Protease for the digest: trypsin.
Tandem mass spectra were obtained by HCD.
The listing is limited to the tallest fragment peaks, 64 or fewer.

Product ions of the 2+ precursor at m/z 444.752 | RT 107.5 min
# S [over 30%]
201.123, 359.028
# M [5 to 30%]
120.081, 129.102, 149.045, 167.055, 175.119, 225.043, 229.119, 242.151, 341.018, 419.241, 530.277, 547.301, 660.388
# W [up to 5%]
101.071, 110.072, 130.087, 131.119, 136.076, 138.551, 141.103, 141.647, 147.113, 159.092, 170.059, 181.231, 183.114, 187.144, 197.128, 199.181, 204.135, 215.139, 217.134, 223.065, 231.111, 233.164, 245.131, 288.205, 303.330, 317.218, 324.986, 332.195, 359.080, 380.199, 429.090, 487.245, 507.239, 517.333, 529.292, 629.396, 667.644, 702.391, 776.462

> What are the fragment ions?
175.119 is y1 +R; 288.205 is y2 +L; 419.241 is y3 +M; 547.301 is y4 +Q; 660.388 is y5 +L; 229.119 is b2 +DL; 529.292 is y4-H2O; 530.277 is y4-NH3; 201.123 is a2; 101.071 is imm Q

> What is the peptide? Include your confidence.
DLLQMLR, probability 0.98

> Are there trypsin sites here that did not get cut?
Zero missed sites.

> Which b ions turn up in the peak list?
b2.

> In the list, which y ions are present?
y1, y2, y3, y4 and y5.

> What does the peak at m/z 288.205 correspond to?
At m/z 288.205 the ion is y2, which denotes the last 2 residues (LR), charge 1+.